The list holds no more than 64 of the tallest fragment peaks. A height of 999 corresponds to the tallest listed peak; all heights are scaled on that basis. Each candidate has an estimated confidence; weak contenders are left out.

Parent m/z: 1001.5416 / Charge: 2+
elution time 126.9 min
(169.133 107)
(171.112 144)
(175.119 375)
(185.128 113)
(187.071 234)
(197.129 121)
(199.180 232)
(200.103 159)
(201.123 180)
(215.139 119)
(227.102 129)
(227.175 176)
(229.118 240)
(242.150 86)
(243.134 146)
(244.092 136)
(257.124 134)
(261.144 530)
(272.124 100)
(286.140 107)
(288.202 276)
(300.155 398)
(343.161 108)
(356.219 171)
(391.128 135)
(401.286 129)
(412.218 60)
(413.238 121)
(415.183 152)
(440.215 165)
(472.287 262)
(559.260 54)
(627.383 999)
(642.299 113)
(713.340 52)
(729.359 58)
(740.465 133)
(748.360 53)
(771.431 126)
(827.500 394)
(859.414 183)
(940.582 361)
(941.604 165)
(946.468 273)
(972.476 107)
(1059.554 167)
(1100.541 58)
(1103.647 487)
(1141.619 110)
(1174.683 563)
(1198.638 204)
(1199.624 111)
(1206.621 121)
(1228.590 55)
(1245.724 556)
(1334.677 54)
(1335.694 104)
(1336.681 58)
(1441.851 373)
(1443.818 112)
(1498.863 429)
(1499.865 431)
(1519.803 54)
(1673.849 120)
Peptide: IGEGM(ox)GPVAAYLSIPEIIR
Conf.: 0.99
Modified residues: oxidation on M5 | Elemental formula: C90H148N22O27S | Calculated monoisotopic mass: 2001.0605 Da | Error: +4.1 ppm | Matched intensity: 64% | Organism: Ruegeria pomeroyi | Measured neutral mass: 2001.069 Da | Order not fixed by the main ion series: I1-G2, G4-M5, P7-V8, P15-E16
Matched peaks:
m/z 627.383: y5
m/z 1174.683: y10
m/z 1245.724: y11
m/z 1103.647: y9
m/z 1499.865: y14 isotope
m/z 1498.863: y14
m/z 300.155: b3
m/z 827.500: y7
m/z 175.119: y1
m/z 1441.851: y13
m/z 940.582: y8
m/z 288.202: y2
m/z 187.071: int(GE)
m/z 199.180: int(II-CO)
m/z 201.123: int(LS)
m/z 227.175: int(II)
m/z 356.219: int(EII)
m/z 440.215: b5-CH4SO
m/z 243.134: int(EI)
m/z 171.112: b2
m/z 244.092: int(GEG)
m/z 391.128: int(GEGM(ox))
m/z 740.465: y6
m/z 401.286: y3
m/z 227.102: int(PE)
m/z 197.129: int(PV)
m/z 215.139: int(EI-CO)
m/z 169.133: int(PV-CO)
m/z 242.150: int(VAA)

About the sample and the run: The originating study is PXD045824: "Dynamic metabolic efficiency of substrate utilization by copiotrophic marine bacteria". Organisms in this study: Alteromonas macleodii and Ruegeria pomeroyi DSS-3. Sample details: strain: DSS-3; material: cells; medium: acetate. Digestion was done with trypsin. Instrument | Orbitrap Fusion.